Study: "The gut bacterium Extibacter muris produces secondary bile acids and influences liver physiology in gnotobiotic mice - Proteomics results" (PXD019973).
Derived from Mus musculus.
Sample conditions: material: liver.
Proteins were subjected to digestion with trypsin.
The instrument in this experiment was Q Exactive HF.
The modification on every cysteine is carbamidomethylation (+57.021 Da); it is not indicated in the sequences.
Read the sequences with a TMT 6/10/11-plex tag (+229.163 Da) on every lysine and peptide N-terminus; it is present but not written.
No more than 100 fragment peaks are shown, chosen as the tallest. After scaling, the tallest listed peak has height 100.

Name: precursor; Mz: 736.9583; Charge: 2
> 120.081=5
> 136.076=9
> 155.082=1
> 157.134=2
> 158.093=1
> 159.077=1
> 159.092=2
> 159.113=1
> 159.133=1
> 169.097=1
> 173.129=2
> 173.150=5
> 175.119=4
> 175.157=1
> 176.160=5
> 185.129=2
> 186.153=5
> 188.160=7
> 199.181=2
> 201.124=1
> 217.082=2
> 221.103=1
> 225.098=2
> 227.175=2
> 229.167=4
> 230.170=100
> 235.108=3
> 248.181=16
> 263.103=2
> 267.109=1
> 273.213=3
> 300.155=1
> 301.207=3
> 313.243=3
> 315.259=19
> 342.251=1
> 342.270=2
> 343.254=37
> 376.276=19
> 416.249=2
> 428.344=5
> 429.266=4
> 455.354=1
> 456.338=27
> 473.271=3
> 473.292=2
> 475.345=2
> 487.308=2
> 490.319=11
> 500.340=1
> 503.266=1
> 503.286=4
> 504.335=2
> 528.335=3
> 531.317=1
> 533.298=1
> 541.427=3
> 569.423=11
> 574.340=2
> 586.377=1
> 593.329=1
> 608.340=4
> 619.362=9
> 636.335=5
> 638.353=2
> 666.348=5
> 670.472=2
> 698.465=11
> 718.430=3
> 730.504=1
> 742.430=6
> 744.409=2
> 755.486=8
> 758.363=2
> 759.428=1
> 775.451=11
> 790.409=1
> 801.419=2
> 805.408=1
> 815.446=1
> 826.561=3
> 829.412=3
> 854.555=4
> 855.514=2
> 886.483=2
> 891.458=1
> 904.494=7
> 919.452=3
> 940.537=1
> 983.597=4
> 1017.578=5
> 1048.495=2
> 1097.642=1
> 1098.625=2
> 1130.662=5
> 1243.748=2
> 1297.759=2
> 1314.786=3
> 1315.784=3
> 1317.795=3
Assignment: LLLEGVENK
Conf.: very high
Modifications: only the fixed ones
Explained intensity: 62%
Protein: Long-chain-fatty-acid--CoA ligase 1 (Acsl1, P41216)
Precursor neutral mass: 1471.902 Da
Residues whose order the peaks leave open: none
Peaks accounted for: 376.276: y1, 490.319: y2, 619.362: y3, 718.430: y4, 775.451: y5, 904.494: y6, 1017.578: y7, 1130.662: y8, 343.254: b1, 456.338: b2, 569.423: b3, 698.465: b4, 755.486: b5, 854.555: b6, 983.597: b7, 1097.642: b8, 473.292: y2-NH3, 886.483: y6-H2O, 315.259: a1, 428.344: a2, 541.427: a3, 670.472: a4, 826.561: a6, 199.181: int(LL-CO), 227.175: int(LL), 300.155: int(LEG), 230.170: intact tag